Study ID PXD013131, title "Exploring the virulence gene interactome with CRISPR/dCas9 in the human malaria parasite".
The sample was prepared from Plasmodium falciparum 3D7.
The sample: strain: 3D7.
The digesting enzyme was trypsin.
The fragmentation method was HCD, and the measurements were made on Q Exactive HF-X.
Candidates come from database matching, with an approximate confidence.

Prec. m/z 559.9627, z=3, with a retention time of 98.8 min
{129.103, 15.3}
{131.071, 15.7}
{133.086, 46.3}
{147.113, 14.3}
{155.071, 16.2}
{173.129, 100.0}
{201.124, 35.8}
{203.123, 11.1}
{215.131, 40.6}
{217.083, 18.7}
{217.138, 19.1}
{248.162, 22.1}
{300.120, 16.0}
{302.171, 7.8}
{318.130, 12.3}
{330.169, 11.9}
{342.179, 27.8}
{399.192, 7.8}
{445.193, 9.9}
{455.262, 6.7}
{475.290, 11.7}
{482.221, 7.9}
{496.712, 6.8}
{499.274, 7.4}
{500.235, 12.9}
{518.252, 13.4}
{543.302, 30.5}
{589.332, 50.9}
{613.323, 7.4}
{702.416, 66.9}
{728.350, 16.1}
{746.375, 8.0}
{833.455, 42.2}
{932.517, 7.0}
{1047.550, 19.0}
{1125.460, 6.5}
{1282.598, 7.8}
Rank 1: SLTDTIDVMINNITK (almost certain, 99%)
Modified residues: none
Calculated monoisotopic mass: 1676.8655 Da
Precursor error: +0.5 ppm
Intensity explained: 71%
Bonds covered: 11 of 14
Neutral mass: 1676.866 Da
Order not shown by the fragments: S1-L2, D4-T5, N12-I13
Peak identities:
{129.103, 15.3} <y1-H2O+>
{131.071, 15.7} <?>
{133.086, 46.3} <?>
{147.113, 14.3} <y1+>
{155.071, 16.2} <?>
{173.129, 100.0} <a2+>
{201.124, 35.8} <b2+>
{203.123, 11.1} <?>
{215.131, 40.6} <?>
{217.083, 18.7} <int(TD)>
{217.138, 19.1} <?>
{248.162, 22.1} <y2+>
{300.120, 16.0} <int(TDT-H2O)>
{302.171, 7.8} <b3+>
{318.130, 12.3} <int(TDT)>
{330.169, 11.9} <int(LTD)>
{342.179, 27.8} <int(INN)>
{399.192, 7.8} <b4-H2O+>
{445.193, 9.9} <int(DTID)>
{455.262, 6.7} <int(INNI)>
{475.290, 11.7} <y4+>
{482.221, 7.9} <?>
{496.712, 6.8} <?>
{499.274, 7.4} <?>
{500.235, 12.9} <b5-H2O+>
{518.252, 13.4} <b5+>
{543.302, 30.5} <?>
{589.332, 50.9} <y5+>
{613.323, 7.4} <b6-H2O+>
{702.416, 66.9} <y6+>
{728.350, 16.1} <b7-H2O+>
{746.375, 8.0} <?>
{833.455, 42.2} <y7+>
{932.517, 7.0} <y8+>
{1047.550, 19.0} <y9+>
{1125.460, 6.5} <?>
{1282.598, 7.8} <?>